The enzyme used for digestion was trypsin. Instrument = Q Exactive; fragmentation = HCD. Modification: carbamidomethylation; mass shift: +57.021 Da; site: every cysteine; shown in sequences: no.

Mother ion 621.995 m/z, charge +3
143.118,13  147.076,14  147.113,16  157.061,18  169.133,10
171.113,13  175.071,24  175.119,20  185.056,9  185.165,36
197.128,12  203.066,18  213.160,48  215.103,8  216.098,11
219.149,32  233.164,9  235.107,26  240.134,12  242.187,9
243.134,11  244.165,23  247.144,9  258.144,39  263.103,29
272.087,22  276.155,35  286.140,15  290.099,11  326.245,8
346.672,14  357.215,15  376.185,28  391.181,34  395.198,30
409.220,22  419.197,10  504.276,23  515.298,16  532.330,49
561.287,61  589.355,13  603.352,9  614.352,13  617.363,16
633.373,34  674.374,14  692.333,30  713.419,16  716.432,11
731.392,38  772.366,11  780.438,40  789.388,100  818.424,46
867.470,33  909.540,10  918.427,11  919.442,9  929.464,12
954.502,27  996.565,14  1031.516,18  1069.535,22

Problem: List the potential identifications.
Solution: IKDFLVDSQSGLGLDEK
Certainty: 0.99

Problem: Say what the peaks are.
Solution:
147.113: y1+
242.187: b2+
258.144: y2-H2O+
276.155: y2+
286.140: int. GLD
357.215: b3+
376.185: int. DFL
391.181: y3+
504.276: b4+
561.287: y5+
617.363: b5+
674.374: y6+
716.432: b6+
731.392: y7+
818.424: y8+
929.464: y9-NH3+
Another precursor seems to contribute: VLLEPPADFSR, 2+, precursor 622.34. Ions: y1+ 175.119, b2+ 213.160, b3+ 326.245, y3+ 409.220, y6+ 692.333, y7+ 789.388, y8+ 918.427, y9+ 1031.516